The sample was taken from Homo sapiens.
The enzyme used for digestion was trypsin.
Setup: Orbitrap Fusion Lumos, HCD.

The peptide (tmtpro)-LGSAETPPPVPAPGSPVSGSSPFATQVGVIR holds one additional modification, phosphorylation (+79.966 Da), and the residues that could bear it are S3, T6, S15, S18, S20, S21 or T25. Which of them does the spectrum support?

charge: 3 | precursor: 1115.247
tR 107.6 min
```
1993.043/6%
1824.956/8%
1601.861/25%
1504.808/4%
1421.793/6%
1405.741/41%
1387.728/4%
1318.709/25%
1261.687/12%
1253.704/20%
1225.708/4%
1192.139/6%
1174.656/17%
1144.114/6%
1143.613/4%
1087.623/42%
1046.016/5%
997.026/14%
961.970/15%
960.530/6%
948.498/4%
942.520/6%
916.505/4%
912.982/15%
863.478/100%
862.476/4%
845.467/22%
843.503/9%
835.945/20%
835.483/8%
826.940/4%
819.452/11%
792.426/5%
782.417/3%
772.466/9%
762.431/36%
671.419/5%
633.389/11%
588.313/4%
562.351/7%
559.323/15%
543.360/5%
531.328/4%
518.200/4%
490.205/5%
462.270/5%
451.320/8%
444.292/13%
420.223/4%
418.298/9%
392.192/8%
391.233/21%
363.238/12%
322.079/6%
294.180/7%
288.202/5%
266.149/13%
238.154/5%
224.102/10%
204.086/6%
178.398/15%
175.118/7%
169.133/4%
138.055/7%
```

Evidence: y14+ at 1405.741, y15+ at 1504.808 and y16+ at 1601.861. Fits S15. Does not fit S18. y13+ at 1318.709, y14+ at 1405.741 and y16+ at 1601.861: consistent with S15, not with S20. The signal assigned to y13+ at 1318.709, y14+ at 1405.741 and y16+ at 1601.861 is compatible with S15 and not with S21. It is on S15, making the peptide (tmtpro)-LGSAETPPPVPAPGS(ph)PVSGSSPFATQVGVIR.

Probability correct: 0.99
Interpreted peaks:
* 863.478 = b6+
* 1087.623 = y10+
* 1405.741 = y14+
* 762.431 = b5+
* 1318.709 = y13+
* 1601.861 = y16+
* 845.467 = b6-H2O+
* 391.233 = int PPPV
* 835.945 = y17-H3PO4++
* 1253.704 = b10+
* 1174.656 = y11+
* 961.970 = y19++
* 559.323 = int PPPVPA
* 912.982 = y19-H3PO4++
* 997.026 = y21-H3PO4++
* 444.292 = y4+
* 266.149 = int PAP
* 1261.687 = y12+
* 633.389 = b4+
* 772.466 = y7+
* 843.503 = y8+
* 418.298 = b1+
* 1824.956 = y19-H3PO4+
* 835.483 = a6+
* 175.118 = y1+
* 562.351 = b3+
* 294.180 = int PPV
* 1993.043 = y21-H3PO4+
* 1144.114 = y24-H3PO4++ iso1
* 942.520 = b7-H2O+
* 1421.793 = b12+
* 322.079 = int PGS(ph)
* 960.530 = b7+
* 1192.139 = y25-H3PO4++
* 543.360 = y5+
* 671.419 = y6+
* 462.270 = int PPVPA
* 792.426 = y16-H2O++
* 1046.016 = y21++
* 288.202 = y2+
* 1225.708 = a10+
* 1143.613 = y24-H3PO4++
* 948.498 = y20-H3PO4++
* 1387.728 = y14-H2O+
* 1504.808 = y15+
* 518.200 = int PGS(ph)PV